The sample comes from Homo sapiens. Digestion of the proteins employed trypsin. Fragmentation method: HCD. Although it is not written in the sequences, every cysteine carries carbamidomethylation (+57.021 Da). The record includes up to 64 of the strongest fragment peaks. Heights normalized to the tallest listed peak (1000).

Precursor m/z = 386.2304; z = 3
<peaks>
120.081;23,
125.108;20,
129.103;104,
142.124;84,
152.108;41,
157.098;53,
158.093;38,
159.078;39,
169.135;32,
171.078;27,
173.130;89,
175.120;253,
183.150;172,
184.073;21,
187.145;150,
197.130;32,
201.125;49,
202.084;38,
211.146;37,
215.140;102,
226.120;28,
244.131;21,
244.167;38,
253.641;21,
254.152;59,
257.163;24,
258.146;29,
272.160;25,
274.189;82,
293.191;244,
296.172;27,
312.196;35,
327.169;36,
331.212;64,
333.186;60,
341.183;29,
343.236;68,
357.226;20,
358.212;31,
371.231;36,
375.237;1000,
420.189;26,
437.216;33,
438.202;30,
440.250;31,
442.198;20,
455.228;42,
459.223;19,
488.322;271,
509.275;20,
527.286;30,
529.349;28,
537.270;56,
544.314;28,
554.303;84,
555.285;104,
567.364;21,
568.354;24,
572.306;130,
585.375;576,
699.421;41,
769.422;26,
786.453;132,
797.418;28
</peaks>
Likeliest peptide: LTGVSNPITVR (very strong)
Formula: C50H89N15O16
Mass error: +7.1 ppm
Matched intensity: 83%
Cleavages seen: 9 of 10
Protein match: Noelin-2 (OLFM2, O95897)
Location: 198-208
Residues the ladder does not order: L1-T2
Annotation: 129.103 -> int. GV-CO, 157.098 -> int. GV, 158.093 -> y1-NH3, 159.078 -> int. TG, 173.130 -> int. TV-CO, 175.120 -> y1, 183.150 -> int. PI-CO, 184.073 -> int. SN-H2O, 187.145 -> a2, 197.130 -> b2-H2O, 201.125 -> int. TV, 202.084 -> int. SN, 211.146 -> int. PI, 215.140 -> b2, 226.120 -> int. GVS-H2O, 244.131 -> int. GVS, 244.167 -> a3, 254.152 -> b3-H2O, 257.163 -> y2-NH3, 258.146 -> int. TGV, 272.160 -> b3, 274.189 -> y2, 293.191 -> y5²⁺, 312.196 -> int. PIT, 343.236 -> a4, 357.226 -> y3-H2O, 358.212 -> y3-NH3, 371.231 -> b4, 375.237 -> y3, 440.250 -> b5-H2O, 488.322 -> y4, 544.314 -> a6, 555.285 -> b6-NH3, 567.364 -> y5-H2O, 568.354 -> y5-NH3, 572.306 -> b6, 585.375 -> y5, 699.421 -> y6, 769.422 -> y7-NH3, 786.453 -> y7